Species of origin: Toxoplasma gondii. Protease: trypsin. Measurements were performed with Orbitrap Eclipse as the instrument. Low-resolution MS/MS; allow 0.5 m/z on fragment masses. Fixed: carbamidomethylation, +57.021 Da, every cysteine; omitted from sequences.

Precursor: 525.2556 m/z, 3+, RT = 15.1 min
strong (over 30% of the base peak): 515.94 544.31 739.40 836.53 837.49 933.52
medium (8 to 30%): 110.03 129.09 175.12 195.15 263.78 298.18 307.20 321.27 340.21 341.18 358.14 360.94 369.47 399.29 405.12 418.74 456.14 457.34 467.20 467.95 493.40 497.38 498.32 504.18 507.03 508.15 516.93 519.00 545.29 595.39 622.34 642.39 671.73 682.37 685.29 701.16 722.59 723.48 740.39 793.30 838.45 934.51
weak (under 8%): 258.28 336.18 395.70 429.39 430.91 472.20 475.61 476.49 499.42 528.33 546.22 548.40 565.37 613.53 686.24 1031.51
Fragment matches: 175.12 is y1 +R, 498.32 is y4 +HGE, 595.39 is y5 +P, 298.18 is y5^2, 682.37 is y6 +S, 739.40 is y7 +G, 836.53 is y8 +P, 933.52 is y9 +P, 467.20 is y9^2, 515.94 is y10^2 +P, 195.15 is b2 +HG, 358.14 is b3 +Y, 457.34 is b4 +V, 544.31 is b5 +S, 321.27 is b6^2 +P, 340.21 is b3-18, 110.03 is imm. H, 545.29 is b5 M+1, 740.39 is y7 M+1, 837.49 is y8 M+1, 934.51 is y9 M+1
Putative IDs: {"HGYVSPPPGSPHGER": "99%"}
Mods: none | Formula: C69H100N22O21 | Mass error: +1.0 ppm | Cleavages seen: 11 of 14 | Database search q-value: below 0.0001 | Order taken from the database: H1-G2, H12-E14